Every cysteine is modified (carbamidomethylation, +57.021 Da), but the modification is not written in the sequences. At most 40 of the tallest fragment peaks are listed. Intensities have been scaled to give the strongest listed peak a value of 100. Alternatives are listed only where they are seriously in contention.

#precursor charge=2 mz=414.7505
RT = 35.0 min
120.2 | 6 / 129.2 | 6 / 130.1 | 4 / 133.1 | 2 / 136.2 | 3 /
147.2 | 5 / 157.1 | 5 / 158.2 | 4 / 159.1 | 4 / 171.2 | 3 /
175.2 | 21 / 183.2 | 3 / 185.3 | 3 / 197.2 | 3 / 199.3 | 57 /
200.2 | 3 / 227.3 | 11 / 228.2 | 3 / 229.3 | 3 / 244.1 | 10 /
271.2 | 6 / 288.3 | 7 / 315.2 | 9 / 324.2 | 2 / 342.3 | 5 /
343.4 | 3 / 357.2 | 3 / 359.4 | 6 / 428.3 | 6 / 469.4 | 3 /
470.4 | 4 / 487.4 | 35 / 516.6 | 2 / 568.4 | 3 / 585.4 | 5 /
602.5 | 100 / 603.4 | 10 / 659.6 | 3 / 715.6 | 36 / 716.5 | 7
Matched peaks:
602.5 y5
199.3 a2
715.6 y6
487.4 y4
175.2 y1
227.3 b2
603.4 y5 iso1
244.1 y4²⁺
288.3 y2
716.5 y6 iso1
359.4 y3
157.1 y1-H2O
585.4 y5-NH3
469.4 y4-H2O
324.2 b3-H2O
Assignment: IIDQALR (prob. 0.95)
Modifications: none | Chemical formula: C36H65N11O11 | Intensity explained: 76% | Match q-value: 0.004 | Taxon: Deinococcus radiodurans | Observed mass: 827.486 Da | Stretches of unproven order: none

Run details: Protein digestion was performed with trypsin. Method used for fragmentation: HCD. Fragments were measured at unit resolution, so match them within 0.5 m/z.